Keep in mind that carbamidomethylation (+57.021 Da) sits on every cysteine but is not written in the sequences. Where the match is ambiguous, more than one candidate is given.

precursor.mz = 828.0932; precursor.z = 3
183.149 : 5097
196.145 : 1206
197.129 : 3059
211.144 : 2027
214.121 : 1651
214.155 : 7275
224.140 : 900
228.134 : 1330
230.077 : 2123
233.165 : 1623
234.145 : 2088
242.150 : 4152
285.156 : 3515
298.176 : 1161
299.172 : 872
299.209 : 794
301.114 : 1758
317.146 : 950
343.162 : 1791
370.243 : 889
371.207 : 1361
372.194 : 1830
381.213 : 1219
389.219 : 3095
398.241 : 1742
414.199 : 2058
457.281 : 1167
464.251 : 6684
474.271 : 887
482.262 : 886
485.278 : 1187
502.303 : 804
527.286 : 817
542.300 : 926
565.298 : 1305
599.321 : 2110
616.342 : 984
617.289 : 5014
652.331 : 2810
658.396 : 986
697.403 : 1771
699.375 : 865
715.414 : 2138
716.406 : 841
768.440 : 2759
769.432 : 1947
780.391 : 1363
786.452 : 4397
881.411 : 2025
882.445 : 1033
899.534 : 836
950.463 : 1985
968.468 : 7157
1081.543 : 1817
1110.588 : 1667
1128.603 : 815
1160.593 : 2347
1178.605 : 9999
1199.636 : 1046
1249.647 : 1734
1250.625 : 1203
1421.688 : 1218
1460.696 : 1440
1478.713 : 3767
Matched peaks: no ion series assigned
Top hit: unknown
Precursor neutral mass: 2481.258 Da

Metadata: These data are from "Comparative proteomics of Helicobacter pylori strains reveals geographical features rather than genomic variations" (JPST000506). Sample details: organism: Helicobacter pylori. Proteins were digested with trypsin.